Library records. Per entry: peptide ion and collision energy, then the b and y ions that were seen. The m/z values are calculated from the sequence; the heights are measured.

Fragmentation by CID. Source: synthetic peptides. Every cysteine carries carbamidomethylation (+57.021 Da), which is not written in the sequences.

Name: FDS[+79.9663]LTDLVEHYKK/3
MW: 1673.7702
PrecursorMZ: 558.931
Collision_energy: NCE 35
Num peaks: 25
263.103 220 b2
275.208 40 y2
288.169 20 y4++
352.690 30 y5++
402.224 60 y6++
430.101 999 b3
438.271 90 y3
458.766 380 y7++
516.280 200 y8++
543.185 270 b4
566.803 200 y9++
575.330 90 y4
619.260 10 b10++
623.346 170 y10++
644.233 40 b5
700.792 90 b11++
704.373 170 y5
706.845 420 y11++
759.260 90 b6
764.358 330 y12++
803.441 70 y6
872.344 110 b7
916.525 30 y7
971.412 30 b8
1031.552 30 y8

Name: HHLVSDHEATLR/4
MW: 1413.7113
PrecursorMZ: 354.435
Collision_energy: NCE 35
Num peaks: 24
175.119 50 y1
194.608 10 b3++
195.129 20 y3++
230.648 380 y4++
244.142 60 b4++
275.125 160 b2
276.137 120 b7+++
288.203 70 y2
310.154 50 y8+++
319.151 200 b8+++
342.830 80 b9+++
363.698 100 y6++
380.872 40 y10+++
388.209 150 b3
389.251 160 y3
413.701 180 b7++
421.212 20 y7++
460.288 170 y4
464.728 999 y8++
478.223 30 b8++
487.278 20 b4
513.741 100 b9++
589.330 60 y5
689.337 40 b6

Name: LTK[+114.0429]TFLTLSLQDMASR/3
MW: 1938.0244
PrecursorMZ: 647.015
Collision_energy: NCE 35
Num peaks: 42
215.139 40 b2
229.142 20 b3++
232.618 20 y4++
262.151 210 y2
290.131 10 y5++
333.188 170 y3
353.200 20 b5++
354.161 80 y6++
409.742 20 b6++
410.703 100 y7++
454.219 110 y8++
457.277 80 b3
460.266 90 b7++
464.229 230 y4
510.761 150 y9++
516.808 240 b8++
558.325 90 b4
560.324 250 b9++
561.285 160 y10++
579.255 709 y5
616.866 210 b10++
617.827 190 y11++
680.895 180 b11++
691.361 80 y12++
705.393 140 b5
707.314 999 y6
738.409 340 b12++
741.885 70 y13++
803.929 130 b13++
818.477 220 b6
820.398 280 y7
839.448 330 b14++
862.954 110 y14++
882.964 130 b15++
907.430 430 y8
913.477 60 y15++
919.525 180 b7
1020.514 30 y9
1032.609 160 b8
1119.641 90 b9
1121.562 20 y10
1232.725 20 b10

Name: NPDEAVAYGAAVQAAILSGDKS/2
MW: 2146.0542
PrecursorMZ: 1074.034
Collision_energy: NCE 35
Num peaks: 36
406.193 200 y4
456.173 80 b4
493.225 839 y5
527.210 200 b5
606.309 879 y6
626.278 480 b6
697.315 360 b7
719.393 320 y7
761.399 40 y16++
790.430 240 y8
810.933 280 y17++
860.378 839 b8
861.468 599 y9
910.973 80 y19++
917.400 280 b9
968.487 40 y20++
988.437 360 b10
989.526 919 y10
1017.013 80 y21++
1021.513 120 b21++
1059.474 160 b11
1088.595 320 y11
1158.543 440 b12
1159.632 719 y12
1230.669 160 y13
1286.601 120 b13
1287.690 999 y14
1357.638 160 b14
1428.675 280 b15
1450.754 480 y15
1521.791 400 y16
1541.759 599 b16
1620.859 80 y17
1654.844 480 b17
1741.875 120 b18
1913.924 80 b20